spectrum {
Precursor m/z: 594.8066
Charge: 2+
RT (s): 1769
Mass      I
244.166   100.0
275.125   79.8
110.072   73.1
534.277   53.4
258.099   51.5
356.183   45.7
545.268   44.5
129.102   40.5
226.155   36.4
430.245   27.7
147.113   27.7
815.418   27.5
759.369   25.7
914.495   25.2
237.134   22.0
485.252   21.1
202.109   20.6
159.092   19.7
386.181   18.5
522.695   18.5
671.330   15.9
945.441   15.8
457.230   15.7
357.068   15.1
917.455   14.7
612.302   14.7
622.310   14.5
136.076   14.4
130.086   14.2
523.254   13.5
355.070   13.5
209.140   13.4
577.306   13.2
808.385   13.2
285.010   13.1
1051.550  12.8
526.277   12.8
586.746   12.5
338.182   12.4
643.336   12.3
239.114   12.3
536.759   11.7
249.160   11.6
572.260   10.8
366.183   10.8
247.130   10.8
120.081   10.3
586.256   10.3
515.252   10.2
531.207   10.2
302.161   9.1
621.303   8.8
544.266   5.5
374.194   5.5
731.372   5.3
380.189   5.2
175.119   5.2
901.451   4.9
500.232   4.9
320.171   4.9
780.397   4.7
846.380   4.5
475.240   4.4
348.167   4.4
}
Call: HHVTHFWPK (prob. 99%)
Modified residues: none
Molecular formula: C58H77N17O11
Calculated monoisotopic mass: 1187.5988 Da
Mass error: -0.2 ppm
Share of listed intensity explained: 63%
Organism: Homo sapiens
Observed mass: 1187.599 Da
Residues whose order the peaks leave open: none
Fragment ions:
ion	m/z
y1+	147.113
y2+	244.166
y3+	430.245
y6+	815.418
y7+	914.495
y8+	1051.550
y8++	526.277
b2+	275.125
b3+	374.194
b4+	475.240
b5+	612.302
b6+	759.369
b6++	380.189
b7+	945.441
y1-H2O+	129.102
y1-NH3+	130.086
y2-H2O+	226.155
b3-H2O+	356.183
b4-H2O+	457.230
a2+	247.130
a6+	731.372
a7+	917.455
int HV-CO	209.140
int HV	237.134
int TH	239.114
int HVT-H2O	320.171
int HVT	338.182
int THF	386.181
int VTHF	485.252
int THFW	572.260
Imm-H	110.072
Imm-F	120.081
Imm-W	159.092

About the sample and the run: Sample species: Homo sapiens. Proteins were proteolysed with trypsin. Fragmentation used: HCD.